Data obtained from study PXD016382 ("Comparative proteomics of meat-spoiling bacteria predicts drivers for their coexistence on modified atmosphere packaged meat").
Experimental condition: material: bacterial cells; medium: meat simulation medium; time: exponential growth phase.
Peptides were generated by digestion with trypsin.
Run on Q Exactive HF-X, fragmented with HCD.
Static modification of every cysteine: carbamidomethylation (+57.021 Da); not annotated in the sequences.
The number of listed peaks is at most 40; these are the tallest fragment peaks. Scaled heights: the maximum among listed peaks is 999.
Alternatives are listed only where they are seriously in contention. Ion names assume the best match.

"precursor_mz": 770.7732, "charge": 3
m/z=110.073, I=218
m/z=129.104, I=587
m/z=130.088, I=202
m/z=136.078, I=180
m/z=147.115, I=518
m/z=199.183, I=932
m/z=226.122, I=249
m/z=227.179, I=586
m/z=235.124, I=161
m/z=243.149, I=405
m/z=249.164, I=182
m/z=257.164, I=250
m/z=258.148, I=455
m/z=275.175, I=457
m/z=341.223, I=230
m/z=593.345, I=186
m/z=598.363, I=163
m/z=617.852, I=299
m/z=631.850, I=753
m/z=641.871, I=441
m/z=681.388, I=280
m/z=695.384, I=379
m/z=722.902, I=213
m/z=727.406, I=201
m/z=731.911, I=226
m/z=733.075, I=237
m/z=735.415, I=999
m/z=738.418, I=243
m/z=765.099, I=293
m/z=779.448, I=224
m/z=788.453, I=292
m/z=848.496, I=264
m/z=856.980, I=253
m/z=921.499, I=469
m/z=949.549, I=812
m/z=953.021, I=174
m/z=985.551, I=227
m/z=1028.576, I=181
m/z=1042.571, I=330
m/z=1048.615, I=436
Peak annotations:
147.115 y1 +K
275.175 y2 +Q
735.415 y6
848.496 y7 +L
949.549 y8 +T
1048.615 y9 +V
593.345 y10^2 +H
641.871 y11^2 +P
856.980 y15^2
921.499 y16^2 +E
985.551 y17^2 +K
1042.571 y18^2 +N
695.384 y18^3
733.075 y19^3 +L
227.179 b2 +LL
341.223 b3 +N
598.363 b5 +KE
727.406 b6 +E
1028.576 b9 +ITS
631.850 b11^2 +PH
681.388 b12^2 +V
731.911 b13^2 +T
788.453 b14^2 +L
129.104 y1-H2O
130.088 y1-NH3
257.164 y2-H2O
258.148 y2-NH3
722.902 b13-H2O^2
779.448 b14-H2O^2
953.021 b17-H2O^2
199.183 a2
765.099 precursor-NH3^3
235.124 int(PH)
243.149 int(NK)
110.073 imm(H)
136.078 imm(Y)
Candidate sequences:
  LLNKEEITSPHVTLPYSIQK (99%)
Modifications: none
Error: +15.0 ppm
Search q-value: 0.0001
Protein match: Catabolite control protein A (ccpA, A0A1D2KYW2)
Location: 308-327
Species: Brochothrix thermosphacta